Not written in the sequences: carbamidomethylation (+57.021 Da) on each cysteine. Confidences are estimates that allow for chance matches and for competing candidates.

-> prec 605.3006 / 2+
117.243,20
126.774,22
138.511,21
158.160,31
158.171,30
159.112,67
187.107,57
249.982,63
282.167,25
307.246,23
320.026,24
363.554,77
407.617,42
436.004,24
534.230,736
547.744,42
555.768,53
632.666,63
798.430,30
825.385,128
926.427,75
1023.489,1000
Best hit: VSPTNMQGFTK
Chance of being right: 0.90
PTMs: none
Chemical formula: C52H84N14O17S
Monoisotopic mass: 1208.5860 Da
Precursor error: +0.6 ppm
Share of listed intensity explained: 52%
Protein: Histone deacetylase 3 (HDAC3, O15379)
Location: 73-83
Measured neutral mass: 1208.587 Da
Ions assigned:
117.243,20 <?>
126.774,22 <?>
138.511,21 <?>
158.160,31 <?>
158.171,30 <?>
159.112,67 <a(2)>
187.107,57 <b(2)>
249.982,63 <?>
282.167,25 <?>
307.246,23 <?>
320.026,24 <?>
363.554,77 <?>
407.617,42 <?>
436.004,24 <?>
534.230,736 <?>
547.744,42 <?>
555.768,53 <y(10)²⁺>
632.666,63 <?>
798.430,30 <?>
825.385,128 <y(7)>
926.427,75 <y(8)>
1023.489,1000 <y(9)>

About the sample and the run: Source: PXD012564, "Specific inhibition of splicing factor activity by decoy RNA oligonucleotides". The analysed material came from Homo sapiens. The sample: strain: HEK293; material: nuclear extract; extract: biotinylated RNA oligonucleotide pull-down. Cleaved with trypsin. The instrument in this experiment was Q Exactive. Peaks come from MaxQuant's processed lists, in which most multiply charged fragments are given as 1+.